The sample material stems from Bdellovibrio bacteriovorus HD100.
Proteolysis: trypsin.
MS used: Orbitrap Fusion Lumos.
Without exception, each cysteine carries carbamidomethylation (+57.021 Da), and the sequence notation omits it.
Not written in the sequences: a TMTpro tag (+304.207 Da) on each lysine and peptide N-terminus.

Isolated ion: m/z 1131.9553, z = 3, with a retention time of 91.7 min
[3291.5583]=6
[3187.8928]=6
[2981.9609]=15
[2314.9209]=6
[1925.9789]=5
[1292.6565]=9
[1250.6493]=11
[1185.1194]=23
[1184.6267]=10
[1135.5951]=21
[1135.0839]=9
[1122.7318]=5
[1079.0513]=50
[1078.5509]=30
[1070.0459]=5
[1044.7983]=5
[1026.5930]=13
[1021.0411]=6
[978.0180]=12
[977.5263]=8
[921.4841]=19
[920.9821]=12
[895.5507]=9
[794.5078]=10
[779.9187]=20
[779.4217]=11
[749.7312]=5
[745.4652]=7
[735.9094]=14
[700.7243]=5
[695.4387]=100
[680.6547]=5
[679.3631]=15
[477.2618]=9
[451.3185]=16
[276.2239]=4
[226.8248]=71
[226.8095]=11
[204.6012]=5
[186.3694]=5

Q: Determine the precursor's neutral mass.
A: The calculation (m/z − 1.00728) × 3 returns 3392.844 Da.

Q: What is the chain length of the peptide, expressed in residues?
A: It contains 23 residues.

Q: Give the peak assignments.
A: 451.3185 y1, 695.4387 y3, 794.5078 y4, 895.5507 y5, 1026.5930 y6, 477.2618 b2, 679.3631 b7(2+), 735.9094 b8(2+), 779.4217 b9(2+), 920.9821 b12(2+), 977.5263 b13(2+), 1021.0411 b14(2+), 1078.5509 b15(2+), 1135.0839 b16(2+), 1184.6267 b17(2+), 1070.0459 b15-NH3(2+), 779.9187 b9(2+) 13C, 921.4841 b12(2+) 13C, 1079.0513 b15(2+) 13C, 1135.5951 b16(2+) 13C, 1185.1194 b17(2+) 13C

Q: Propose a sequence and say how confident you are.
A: {"GDGEFKDISPADLSDLVMTVPFK": "99%"}